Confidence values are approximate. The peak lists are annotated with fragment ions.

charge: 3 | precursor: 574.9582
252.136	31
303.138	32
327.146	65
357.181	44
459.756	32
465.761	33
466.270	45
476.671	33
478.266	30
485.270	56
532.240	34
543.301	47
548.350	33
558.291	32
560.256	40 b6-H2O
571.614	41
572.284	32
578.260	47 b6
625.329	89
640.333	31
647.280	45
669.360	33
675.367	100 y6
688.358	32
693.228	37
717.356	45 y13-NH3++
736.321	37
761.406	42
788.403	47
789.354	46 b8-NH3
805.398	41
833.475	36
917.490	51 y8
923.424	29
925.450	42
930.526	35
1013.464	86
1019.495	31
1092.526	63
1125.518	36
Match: QSGAAYIDLELNATEK (prob. 60%)
Neutral mass: 1721.853 Da

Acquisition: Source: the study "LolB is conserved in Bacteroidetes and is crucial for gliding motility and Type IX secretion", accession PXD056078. The sample was sourced from Flavobacterium johnsoniae. The sample was digested using trypsin. Acquired on timsTOF Pro.